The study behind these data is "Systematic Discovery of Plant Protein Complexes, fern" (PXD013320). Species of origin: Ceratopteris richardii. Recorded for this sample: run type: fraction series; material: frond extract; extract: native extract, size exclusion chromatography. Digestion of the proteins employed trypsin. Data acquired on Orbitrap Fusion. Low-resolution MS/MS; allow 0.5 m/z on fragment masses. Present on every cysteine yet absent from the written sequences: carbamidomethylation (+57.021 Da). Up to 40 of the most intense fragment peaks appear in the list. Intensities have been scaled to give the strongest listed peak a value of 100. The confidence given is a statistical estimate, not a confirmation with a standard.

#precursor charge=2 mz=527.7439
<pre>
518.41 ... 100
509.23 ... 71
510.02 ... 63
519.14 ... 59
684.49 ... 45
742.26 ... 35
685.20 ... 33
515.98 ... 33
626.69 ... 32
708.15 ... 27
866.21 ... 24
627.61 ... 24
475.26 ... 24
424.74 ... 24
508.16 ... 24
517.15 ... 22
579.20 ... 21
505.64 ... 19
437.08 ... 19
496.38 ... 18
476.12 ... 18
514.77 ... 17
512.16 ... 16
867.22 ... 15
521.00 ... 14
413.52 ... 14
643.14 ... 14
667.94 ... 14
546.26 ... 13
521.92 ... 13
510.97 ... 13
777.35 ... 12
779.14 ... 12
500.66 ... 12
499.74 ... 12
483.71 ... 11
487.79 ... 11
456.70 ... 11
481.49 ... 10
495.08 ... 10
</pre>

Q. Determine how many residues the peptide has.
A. 10 residues in total.

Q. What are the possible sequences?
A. {"STSAEAAFDR": 0.99}

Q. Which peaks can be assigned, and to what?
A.
- 437.08: y3
- 508.16: y4
- 518.41: precursor-H2O++
- 579.20: y5
- 708.15: y6
- 779.14: y7
- 866.21: y8
- 867.22: y8 isotope

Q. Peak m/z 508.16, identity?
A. Identity of m/z 508.16: y4 - the last 4 residues (AFDR), charge 1+.